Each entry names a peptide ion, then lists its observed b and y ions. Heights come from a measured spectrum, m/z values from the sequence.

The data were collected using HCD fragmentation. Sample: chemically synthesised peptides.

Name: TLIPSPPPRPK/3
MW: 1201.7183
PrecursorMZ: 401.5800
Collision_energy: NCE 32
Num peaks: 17
147.113 5 y1
215.139 59 b2
244.166 3 y2
249.163 1 y4++
297.690 32 y5++
328.223 7 b3
346.216 100 y6++
389.732 5 y7++
400.267 1 y3
438.259 7 y8++
480.287 2 b9++
497.319 37 y4
512.308 1 b5
594.372 59 y5
691.425 40 y6
778.457 19 y7
875.510 3 y8

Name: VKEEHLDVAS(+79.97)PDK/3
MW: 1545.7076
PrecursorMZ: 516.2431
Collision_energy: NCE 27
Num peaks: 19
147.113 58 y1
228.171 25 b2
312.161 29 b5++
359.193 67 y3
368.703 17 b6++
426.217 62 b7++
475.751 17 b8++
511.269 8 b9++
526.191 9 y4
531.237 12 y9++
595.758 16 y10++
597.228 16 y5
623.315 58 b5
660.279 91 y11++
696.296 25 y6
724.327 100 y12++
811.323 46 y7
851.426 14 b7
924.407 23 y8

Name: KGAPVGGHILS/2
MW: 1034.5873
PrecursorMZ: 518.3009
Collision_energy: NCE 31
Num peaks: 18
106.050 3 y1
110.071 6 H immonium
186.124 2 b2
219.134 15 y2
257.161 9 b3
332.218 2 y3
352.696 100 b8++
390.224 2 y8++
409.238 76 b9++
453.282 2 b5
465.780 35 b10++
469.277 2 y4
567.325 7 b7
583.320 4 y6
704.384 64 b8
779.441 12 y8
817.468 24 b9
907.500 7 y10

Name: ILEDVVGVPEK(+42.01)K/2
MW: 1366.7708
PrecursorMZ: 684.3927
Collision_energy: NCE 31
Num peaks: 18
147.113 2 y1
227.175 22 b2
317.218 16 y2
356.218 4 b3
446.261 2 y3
471.245 11 b4
543.314 100 y4
570.313 7 b5
571.309 1 y10++
642.382 7 y5
669.382 1 b6
699.404 40 y6
726.403 3 b7
798.472 33 y7
897.540 7 y8
1012.567 11 y9
1141.610 16 y10
1254.694 3 y11

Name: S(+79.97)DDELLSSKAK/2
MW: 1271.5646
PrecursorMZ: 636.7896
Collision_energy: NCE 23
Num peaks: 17
147.113 19 y1
218.150 21 y2
346.245 6 y3
398.060 13 b3
433.277 30 y4
438.263 7 y8++
495.777 61 y9++
520.309 100 y5
527.102 24 b4
553.290 33 y10++
633.393 96 y6
640.186 27 b5
746.477 56 y7
753.270 10 b6
875.520 39 y8
990.547 8 y9
1126.466 16 b10

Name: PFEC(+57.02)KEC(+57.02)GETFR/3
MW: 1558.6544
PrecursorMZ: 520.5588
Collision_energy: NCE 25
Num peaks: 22
175.119 4 y1
245.128 22 b2
322.187 2 y2
331.652 1 b5++
374.171 7 b3
385.169 3 y6++
396.173 6 b6++
423.235 9 y3
476.189 5 b7++
504.699 1 b8++
513.737 9 y8++
534.202 3 b4
552.278 3 y4
569.221 3 b9++
593.753 38 y9++
609.299 15 y5
658.274 75 y10++
662.297 2 b5
731.808 100 y11++
769.330 13 y6
898.372 8 y7
1026.467 2 y8

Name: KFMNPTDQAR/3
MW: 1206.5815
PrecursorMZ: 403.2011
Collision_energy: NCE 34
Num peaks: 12
175.119 73 y1
245.124 3 y4++
246.156 21 y2
276.171 7 b2
344.175 12 y6++
374.215 65 y3
407.211 16 b3
489.242 100 y4
521.254 18 b4
590.289 28 y5
687.342 4 y6
719.354 1 b6

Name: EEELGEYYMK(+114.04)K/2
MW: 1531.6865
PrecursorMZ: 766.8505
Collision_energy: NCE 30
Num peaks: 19
147.113 14 y1
259.092 41 b2
388.135 45 b3
389.251 50 y2
423.713 1 y5++
501.219 2 b4
516.745 1 y7++
520.291 39 y3
558.241 3 b5
573.287 4 y8++
637.808 2 y9++
683.354 41 y4
687.283 2 b6
846.418 46 y5
850.346 1 b7
975.460 22 y6
1032.482 100 y7
1145.566 26 y8
1274.609 11 y9

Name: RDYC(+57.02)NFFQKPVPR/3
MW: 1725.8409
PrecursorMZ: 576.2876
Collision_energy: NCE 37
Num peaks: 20
175.119 16 y1
186.124 1 y3++
234.650 2 y4++
272.135 5 b2
272.172 24 y2
298.118 3 b4++
355.140 2 b5++
371.240 4 y3
428.674 3 b6++
435.199 10 b3
436.261 2 y7++
468.293 100 y4
595.229 13 b4
596.388 23 y5
709.272 46 b5
724.446 23 y6
856.341 22 b6
871.515 11 y7
1003.409 11 b7
1131.468 8 b8

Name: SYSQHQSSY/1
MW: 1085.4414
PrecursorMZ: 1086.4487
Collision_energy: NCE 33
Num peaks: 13
182.081 3 y1
251.103 20 b2
269.113 6 y2
338.135 7 b3
466.193 19 b4
484.204 8 y4
603.252 100 b5
621.263 71 y5
731.311 91 b6
749.321 5 y6
818.343 35 b7
836.353 14 y7
905.375 14 b8

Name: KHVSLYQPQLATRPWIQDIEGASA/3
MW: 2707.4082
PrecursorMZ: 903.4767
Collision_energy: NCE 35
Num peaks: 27
177.087 100 y2
248.124 6 y3
266.161 26 b2
305.146 5 y4
365.230 30 b3
428.737 12 b7++
434.188 7 y5
452.262 8 b4
477.264 6 b8++
541.293 16 b9++
565.346 23 b5
597.835 9 b10++
633.354 5 b11++
728.409 25 b6
761.928 15 b13++
814.426 6 y15++
856.468 60 b7
903.494 66 b15++
960.036 16 b16++
1024.065 12 b17++
1081.579 82 b9
1138.121 13 b19++
1194.663 6 b10
1202.642 6 b20++
1231.153 8 b21++
1265.700 4 b11
1266.672 6 b22++

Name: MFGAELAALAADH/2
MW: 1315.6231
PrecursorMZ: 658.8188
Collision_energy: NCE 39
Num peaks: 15
156.077 100 y1
271.104 64 y2
279.116 34 b2
336.138 67 b3
342.141 51 y3
407.175 5 b4
413.178 53 y4
526.262 26 y5
536.217 2 b5
597.299 24 y6
668.336 21 y7
781.420 9 y8
910.463 3 y9
981.500 2 y10
1038.521 6 y11